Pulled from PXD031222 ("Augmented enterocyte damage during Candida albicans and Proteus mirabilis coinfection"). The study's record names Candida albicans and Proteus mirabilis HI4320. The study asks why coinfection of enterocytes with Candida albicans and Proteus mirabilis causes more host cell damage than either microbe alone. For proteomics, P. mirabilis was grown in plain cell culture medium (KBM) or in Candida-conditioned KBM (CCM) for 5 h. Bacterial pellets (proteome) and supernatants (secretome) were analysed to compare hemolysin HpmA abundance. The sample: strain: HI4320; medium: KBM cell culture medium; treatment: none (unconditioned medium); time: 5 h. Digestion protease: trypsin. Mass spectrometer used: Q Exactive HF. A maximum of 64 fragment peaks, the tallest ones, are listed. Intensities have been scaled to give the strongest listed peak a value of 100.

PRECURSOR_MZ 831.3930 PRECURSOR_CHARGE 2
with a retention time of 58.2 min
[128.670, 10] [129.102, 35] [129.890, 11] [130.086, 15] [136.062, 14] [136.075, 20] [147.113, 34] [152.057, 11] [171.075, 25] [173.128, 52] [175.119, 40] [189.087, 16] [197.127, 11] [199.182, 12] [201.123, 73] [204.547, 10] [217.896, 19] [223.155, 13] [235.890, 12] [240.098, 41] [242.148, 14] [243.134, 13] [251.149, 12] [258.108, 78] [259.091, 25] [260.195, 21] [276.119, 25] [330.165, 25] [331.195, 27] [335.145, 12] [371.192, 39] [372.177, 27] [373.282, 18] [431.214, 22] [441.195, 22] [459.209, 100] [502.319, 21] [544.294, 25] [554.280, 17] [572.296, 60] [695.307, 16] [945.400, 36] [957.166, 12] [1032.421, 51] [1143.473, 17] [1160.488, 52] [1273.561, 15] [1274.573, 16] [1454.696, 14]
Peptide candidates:
- STSLLQSSYNYNER (99%)
Error: +1.3 ppm
Intensity explained: 34%
Bond coverage: 8 of 13
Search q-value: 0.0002
Source protein: Thymidine kinase (tdk, B4EXS0)
Position in protein: 16-29
Taxon: Proteus mirabilis
Neutral mass: 1660.771 Da
Order taken from the database: S1-T2, S8-Y9, N10-E13
Assignments:
- y1, 175.119
- y5, 695.307
- y7, 945.400
- y8, 1032.421
- y9, 1160.488
- y10, 1273.561
- b2, 189.087
- b3, 276.119
- y9-NH3, 1143.473
- b2-H2O, 171.075
- b3-H2O, 258.108
- b4-H2O, 371.192
- imm Y, 136.075
- y10 isotope, 1274.573